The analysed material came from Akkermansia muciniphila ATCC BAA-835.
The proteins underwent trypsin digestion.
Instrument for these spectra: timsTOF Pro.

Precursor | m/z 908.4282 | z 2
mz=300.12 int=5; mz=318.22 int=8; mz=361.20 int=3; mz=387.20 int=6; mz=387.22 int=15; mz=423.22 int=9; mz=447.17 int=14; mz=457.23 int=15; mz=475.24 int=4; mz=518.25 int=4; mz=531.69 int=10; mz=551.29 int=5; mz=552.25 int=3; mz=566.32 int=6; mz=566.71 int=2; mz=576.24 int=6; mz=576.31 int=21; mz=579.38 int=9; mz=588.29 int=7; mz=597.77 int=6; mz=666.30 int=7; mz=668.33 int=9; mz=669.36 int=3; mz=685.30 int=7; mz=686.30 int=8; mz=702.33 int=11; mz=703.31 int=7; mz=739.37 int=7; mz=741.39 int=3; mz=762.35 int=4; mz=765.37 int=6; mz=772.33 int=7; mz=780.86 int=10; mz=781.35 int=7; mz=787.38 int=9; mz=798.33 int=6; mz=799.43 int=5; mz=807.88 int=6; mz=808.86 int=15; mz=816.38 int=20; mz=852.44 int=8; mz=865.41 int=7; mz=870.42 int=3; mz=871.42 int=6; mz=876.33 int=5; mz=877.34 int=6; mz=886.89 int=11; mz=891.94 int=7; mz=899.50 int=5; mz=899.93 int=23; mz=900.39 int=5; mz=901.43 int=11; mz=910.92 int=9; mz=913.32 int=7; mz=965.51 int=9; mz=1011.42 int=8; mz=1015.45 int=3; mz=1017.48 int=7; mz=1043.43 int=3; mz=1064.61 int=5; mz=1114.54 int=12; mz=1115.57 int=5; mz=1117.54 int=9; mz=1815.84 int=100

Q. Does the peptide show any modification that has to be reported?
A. No modifications to list.

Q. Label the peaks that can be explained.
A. y5 at 576.31, y6 +Y at 739.37, y7 +M at 870.42, y8 +F at 1017.48, y9 +P at 1114.54, y13 2+ at 780.86, y14 2+ +A at 816.38, b4 at 387.20, b6 +SN at 588.29, b7 +N at 702.33, y13-NH3 2+ at 772.33, b7-NH3 at 685.30, parent-NH3 2+ at 899.93, internal MSNN at 447.17, internal PFMYQM at 798.33

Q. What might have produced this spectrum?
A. ALAMSNNPFMYQMGLK
Conf.: 0.99

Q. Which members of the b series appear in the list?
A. b4, b6 and b7.

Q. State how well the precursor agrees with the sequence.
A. The deviation from the calculated m/z of 908.4332 is -5.5 ppm.

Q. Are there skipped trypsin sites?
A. No, none.